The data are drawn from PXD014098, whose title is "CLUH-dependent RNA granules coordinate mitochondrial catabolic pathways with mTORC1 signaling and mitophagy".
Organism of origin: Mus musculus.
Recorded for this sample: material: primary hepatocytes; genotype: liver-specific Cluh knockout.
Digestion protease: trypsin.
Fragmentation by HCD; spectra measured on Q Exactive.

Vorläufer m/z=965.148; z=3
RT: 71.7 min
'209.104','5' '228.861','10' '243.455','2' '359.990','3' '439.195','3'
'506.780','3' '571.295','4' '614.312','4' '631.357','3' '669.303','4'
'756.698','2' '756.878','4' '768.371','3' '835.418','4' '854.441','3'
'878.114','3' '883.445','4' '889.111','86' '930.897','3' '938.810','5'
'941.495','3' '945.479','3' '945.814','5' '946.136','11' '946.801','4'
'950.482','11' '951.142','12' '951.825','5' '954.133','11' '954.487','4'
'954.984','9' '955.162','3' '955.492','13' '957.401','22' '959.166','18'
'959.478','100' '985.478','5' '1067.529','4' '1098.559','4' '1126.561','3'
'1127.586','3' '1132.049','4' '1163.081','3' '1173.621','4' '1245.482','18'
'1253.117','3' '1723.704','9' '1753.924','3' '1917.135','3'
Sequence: LDNARQSAERNSNLVGAAHEELQQSR
Estimated confidence: 60%
Competing matches: something else, 40%
Precursor neutral mass: 2892.422 Da
Annotated peaks: y(5) 631.357; y(17)++ 954.984; y(20)++ 1098.559; b(9) 985.478; b(10)++ 571.295; b(20)++ 1067.529; b(21)++ 1132.049; b(7)-NH3 768.371; b(16)-H2O++ 854.441; precursor-NH3+++ 959.478; y(17)++ isotope 955.492